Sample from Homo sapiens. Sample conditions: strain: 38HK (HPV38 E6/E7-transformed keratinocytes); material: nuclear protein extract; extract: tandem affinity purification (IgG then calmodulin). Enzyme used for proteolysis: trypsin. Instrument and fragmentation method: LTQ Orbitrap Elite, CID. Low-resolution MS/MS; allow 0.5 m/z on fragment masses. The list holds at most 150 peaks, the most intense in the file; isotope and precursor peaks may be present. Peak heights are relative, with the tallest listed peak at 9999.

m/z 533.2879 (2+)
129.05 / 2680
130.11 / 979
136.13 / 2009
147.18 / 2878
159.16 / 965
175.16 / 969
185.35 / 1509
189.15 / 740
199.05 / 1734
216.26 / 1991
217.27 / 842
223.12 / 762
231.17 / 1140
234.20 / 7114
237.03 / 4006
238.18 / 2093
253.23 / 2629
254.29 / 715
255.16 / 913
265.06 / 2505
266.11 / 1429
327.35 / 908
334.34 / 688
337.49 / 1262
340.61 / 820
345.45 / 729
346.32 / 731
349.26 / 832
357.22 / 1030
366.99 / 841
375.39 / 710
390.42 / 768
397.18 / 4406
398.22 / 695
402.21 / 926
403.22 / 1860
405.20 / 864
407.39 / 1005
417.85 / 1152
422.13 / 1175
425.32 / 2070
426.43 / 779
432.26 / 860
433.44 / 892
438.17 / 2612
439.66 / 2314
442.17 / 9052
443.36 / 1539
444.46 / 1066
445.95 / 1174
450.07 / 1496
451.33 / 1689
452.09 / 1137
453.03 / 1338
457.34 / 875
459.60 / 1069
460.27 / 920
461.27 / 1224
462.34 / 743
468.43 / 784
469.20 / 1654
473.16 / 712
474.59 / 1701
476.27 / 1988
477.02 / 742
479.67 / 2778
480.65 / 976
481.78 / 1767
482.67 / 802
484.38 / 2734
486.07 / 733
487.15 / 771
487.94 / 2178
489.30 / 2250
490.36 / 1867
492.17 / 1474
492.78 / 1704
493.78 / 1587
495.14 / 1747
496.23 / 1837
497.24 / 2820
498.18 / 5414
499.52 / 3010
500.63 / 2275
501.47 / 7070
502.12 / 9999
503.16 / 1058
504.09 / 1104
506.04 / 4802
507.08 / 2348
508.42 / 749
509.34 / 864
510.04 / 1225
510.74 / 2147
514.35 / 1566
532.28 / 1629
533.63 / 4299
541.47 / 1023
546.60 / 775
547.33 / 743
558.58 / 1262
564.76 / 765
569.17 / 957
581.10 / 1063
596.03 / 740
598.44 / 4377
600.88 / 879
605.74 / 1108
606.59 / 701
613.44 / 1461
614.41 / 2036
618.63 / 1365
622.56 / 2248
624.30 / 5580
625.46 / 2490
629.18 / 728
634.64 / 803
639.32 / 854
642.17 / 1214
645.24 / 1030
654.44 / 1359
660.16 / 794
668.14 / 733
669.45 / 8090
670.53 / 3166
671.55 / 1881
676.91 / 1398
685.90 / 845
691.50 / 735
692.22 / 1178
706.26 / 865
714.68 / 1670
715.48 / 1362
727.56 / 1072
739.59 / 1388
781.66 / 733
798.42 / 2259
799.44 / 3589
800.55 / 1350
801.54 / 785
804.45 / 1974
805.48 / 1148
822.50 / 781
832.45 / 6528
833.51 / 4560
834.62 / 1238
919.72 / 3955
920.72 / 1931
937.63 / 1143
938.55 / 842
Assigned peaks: 147.18 (y1 +K); 234.20 (y2 +S); 397.18 (y3 +Y); 468.43 (y4 +A); 624.30 (y6 +VG); 327.35 (b2 +[+57.0215]-LR); 442.17 (b3 +D); 541.47 (b4 +V); 598.44 (b5 +G); 669.45 (b6 +A); 832.45 (b7 +Y); 919.72 (b8 +S); 508.42 (y5-NH3); 425.32 (b3-NH3); 136.13 (imm(Y)); 398.22 (y3 M+1); 426.43 (b3-NH3 M+1); 443.36 (b3 M+1); 625.46 (y6 M+1); 670.53 (b6 M+1); 920.72 (b8 M+1)
Putative IDs:
* [+57.0215]-LRDVGAYSK (0.35)
* LRD[+57.0215]VGAYSK (0.30)
Same sequence; the site is what is uncertain.